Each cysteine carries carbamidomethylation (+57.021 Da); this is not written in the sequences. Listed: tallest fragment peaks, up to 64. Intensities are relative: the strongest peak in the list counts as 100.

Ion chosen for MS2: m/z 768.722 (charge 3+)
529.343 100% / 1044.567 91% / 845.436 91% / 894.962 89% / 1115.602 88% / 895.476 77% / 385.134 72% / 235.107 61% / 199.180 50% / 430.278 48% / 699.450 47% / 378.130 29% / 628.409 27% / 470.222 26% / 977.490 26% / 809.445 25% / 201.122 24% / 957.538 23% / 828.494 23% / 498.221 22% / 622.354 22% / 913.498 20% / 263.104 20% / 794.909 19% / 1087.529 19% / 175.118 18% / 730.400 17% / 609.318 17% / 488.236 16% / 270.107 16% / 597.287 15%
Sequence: EGTDIVTETDKASEEAVVAAIR
Posterior probability: 0.99
Taxon: Chlamydomonas reinhardtii
Fragment assignments:
529.343 100% y5 / 1044.567 91% y10 / 845.436 91% y16(2+) / 894.962 89% y17(2+) / 1115.602 88% y11 / 895.476 77% ? / 385.134 72% b4-18 / 235.107 61% ? / 199.180 50% ? / 430.278 48% y4 / 699.450 47% y7 / 378.130 29% ? / 628.409 27% y6 / 470.222 26% ? / 977.490 26% ? / 809.445 25% ? / 201.122 24% int VT / 957.538 23% y9 / 828.494 23% y8 / 498.221 22% b5-18 / 622.354 22% y12(2+) / 913.498 20% ? / 263.104 20% ? / 794.909 19% y15(2+) / 1087.529 19% ? / 175.118 18% y1 / 730.400 17% y14(2+) / 609.318 17% ? / 488.236 16% ? / 270.107 16% b3-18 / 597.287 15% b6-18

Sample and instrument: The sample material stems from Chlamydomonas reinhardtii. Soluble secretome of mating Chlamydomonas reinhardtii gametes (plus and minus mixed) was analysed to find proteases and cleaved extracellular matrix proteins such as pherophorins. Proteins were fractionated by SDS-PAGE gel slices and identified by LC-MS/MS. Runs are replicate secretome preparations without a comparison between conditions. The sample: material: soluble secretome of mating gametes; extract: SDS-PAGE gel slice, tryptic digest. Digestion of the proteins employed trypsin. The instrument in this experiment was Orbitrap Fusion.